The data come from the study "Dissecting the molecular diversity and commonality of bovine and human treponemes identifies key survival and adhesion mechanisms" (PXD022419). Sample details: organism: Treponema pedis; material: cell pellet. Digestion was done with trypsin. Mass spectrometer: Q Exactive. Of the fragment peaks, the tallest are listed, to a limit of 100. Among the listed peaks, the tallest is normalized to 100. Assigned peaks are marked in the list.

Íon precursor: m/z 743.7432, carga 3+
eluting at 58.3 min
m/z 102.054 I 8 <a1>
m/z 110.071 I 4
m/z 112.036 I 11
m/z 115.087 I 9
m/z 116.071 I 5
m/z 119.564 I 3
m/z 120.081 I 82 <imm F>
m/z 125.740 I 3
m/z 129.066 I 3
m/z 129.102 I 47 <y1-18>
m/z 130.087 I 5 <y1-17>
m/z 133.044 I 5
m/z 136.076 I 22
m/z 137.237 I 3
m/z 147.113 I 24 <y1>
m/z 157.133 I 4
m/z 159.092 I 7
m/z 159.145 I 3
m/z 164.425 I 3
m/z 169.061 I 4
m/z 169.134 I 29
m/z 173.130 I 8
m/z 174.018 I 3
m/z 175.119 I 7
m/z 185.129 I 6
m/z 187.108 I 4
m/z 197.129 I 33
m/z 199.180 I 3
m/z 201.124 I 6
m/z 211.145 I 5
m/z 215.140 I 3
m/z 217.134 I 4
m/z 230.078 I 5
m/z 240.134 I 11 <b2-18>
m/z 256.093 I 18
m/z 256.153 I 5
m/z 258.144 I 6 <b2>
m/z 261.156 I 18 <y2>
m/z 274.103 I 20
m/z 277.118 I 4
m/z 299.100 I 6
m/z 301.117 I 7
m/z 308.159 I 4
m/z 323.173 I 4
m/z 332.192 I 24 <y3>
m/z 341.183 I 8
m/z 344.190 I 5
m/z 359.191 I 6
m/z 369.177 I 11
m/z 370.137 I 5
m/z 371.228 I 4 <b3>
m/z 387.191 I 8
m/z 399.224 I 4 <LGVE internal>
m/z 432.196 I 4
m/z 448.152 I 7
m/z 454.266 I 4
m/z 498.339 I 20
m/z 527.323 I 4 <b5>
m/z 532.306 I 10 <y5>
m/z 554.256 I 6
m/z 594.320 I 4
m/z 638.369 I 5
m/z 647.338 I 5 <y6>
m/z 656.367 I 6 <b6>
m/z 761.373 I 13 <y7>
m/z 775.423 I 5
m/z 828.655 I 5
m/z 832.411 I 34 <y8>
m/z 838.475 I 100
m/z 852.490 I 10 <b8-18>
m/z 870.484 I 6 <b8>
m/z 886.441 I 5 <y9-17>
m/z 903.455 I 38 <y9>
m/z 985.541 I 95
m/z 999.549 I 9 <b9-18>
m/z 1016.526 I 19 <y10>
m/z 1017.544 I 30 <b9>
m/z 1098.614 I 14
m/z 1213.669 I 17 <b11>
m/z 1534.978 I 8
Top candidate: EKLGVEITFPVIAANDSIANK, 99%
Modified residues: none; Molecular formula: C100H165N25O32; Mass error: +1.1 ppm; Explained intensity: 42%; Cleavages seen: 15 of 20; Protein match: Peroxiredoxin (TPE_2589, S6A545); Precursor neutral mass: 2228.208 Da